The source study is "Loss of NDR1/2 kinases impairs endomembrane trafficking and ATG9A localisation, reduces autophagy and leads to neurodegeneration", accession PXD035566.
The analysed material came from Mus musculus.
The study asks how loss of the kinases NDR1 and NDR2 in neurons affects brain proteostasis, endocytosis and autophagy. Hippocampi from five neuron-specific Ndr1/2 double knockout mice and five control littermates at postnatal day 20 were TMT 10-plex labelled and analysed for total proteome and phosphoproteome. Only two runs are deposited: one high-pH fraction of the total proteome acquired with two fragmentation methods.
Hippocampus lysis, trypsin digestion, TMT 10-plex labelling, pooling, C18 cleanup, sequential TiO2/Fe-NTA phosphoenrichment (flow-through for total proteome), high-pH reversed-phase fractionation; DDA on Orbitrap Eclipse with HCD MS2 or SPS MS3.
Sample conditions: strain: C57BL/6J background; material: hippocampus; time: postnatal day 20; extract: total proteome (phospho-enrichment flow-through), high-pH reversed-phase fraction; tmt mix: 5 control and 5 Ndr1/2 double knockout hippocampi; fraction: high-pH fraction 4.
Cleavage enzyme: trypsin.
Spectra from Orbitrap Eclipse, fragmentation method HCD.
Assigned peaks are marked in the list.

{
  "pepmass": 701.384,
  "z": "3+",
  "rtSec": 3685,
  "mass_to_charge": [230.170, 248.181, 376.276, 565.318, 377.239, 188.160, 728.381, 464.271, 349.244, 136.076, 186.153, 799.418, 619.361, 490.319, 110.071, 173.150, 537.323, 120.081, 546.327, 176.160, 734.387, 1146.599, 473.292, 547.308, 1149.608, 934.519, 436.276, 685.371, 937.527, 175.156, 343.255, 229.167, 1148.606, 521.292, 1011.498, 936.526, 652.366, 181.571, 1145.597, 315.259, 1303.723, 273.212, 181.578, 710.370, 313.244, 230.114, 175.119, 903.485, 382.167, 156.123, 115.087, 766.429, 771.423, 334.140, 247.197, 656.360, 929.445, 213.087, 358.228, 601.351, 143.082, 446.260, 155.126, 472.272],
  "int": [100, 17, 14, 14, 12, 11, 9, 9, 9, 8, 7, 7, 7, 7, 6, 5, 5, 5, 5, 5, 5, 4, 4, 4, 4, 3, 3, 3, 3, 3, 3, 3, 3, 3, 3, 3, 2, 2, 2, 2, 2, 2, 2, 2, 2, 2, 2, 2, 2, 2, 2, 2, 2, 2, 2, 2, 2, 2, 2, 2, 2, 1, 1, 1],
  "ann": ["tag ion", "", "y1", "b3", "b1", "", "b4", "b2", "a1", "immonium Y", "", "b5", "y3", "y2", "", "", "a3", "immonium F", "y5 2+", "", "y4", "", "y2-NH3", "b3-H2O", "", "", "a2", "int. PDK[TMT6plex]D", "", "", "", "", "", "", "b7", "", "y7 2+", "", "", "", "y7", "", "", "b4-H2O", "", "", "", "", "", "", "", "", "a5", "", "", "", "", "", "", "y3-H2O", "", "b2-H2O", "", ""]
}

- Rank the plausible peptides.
  [TMT6plex]-FSTYAPDK[TMT6plex]DENK[TMT6plex] - near certain, 99%